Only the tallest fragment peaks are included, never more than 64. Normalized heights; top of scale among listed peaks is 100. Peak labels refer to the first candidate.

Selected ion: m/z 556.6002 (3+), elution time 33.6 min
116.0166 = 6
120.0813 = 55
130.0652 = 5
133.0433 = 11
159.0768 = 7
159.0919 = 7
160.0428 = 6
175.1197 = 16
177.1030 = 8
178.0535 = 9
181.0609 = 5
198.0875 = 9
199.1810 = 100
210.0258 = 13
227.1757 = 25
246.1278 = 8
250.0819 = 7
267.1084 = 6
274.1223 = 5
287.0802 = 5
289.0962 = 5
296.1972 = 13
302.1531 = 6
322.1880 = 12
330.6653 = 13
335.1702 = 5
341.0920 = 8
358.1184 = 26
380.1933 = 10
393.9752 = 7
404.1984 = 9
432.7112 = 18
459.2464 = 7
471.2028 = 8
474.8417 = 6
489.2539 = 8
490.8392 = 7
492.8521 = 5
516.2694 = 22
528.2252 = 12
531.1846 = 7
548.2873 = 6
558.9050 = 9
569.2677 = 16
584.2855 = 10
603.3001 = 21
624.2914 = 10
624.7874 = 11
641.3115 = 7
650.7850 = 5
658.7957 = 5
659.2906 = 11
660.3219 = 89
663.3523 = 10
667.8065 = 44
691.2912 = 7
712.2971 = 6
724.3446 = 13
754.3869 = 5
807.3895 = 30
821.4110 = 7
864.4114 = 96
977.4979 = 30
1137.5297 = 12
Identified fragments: none made
Rank 1: no peptide assigned
Neutral mass: 1666.779 Da

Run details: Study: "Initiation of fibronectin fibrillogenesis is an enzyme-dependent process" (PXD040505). In terms of species, the sample is from Homo sapiens. Digested with trypsin. Dissociation method: HCD.